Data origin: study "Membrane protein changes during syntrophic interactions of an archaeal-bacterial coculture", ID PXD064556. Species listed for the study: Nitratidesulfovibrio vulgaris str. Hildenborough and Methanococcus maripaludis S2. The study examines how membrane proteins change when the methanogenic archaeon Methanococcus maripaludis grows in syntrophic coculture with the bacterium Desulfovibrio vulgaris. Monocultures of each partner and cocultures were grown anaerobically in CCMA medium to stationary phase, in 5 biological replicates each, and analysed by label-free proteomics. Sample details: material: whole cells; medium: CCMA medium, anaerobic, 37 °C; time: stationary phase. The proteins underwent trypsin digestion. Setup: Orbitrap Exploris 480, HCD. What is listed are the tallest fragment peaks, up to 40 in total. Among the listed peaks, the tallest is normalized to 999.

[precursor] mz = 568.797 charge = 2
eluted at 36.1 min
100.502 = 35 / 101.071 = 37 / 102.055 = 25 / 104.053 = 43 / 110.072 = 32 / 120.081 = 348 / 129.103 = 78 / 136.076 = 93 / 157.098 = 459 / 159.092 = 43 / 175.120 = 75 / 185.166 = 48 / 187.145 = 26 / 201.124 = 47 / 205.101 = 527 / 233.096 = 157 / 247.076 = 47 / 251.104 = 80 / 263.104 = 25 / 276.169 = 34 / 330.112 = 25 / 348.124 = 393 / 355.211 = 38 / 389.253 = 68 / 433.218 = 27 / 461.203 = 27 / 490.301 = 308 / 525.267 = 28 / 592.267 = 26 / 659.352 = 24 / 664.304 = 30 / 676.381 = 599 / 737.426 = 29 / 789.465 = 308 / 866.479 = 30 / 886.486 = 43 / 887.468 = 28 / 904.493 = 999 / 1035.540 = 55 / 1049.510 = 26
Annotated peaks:
y1	175.12
y2	276.17
y3	389.25
y4	490.30
y5	676.38
y6	789.47
y7	904.49
y8	1035.54
b2	233.10
b3	348.12
y5-NH3	659.35
y7-H2O	886.49
y7-NH3	887.47
b3-H2O	330.11
a2	205.10
internal MD	247.08
imm M	104.05
imm W	159.09
Best candidate: TMDLWTLTR (very strong)
Theoretical neutral mass: 1135.5696 Da | Intensity explained: 70% | Cleavages seen: 8 of 8 | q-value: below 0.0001 | From protein: Multicopper polyphenol oxidase (DVU_0365, Q72F50) | Neutral mass: 1135.579 Da | Order not shown by the fragments: none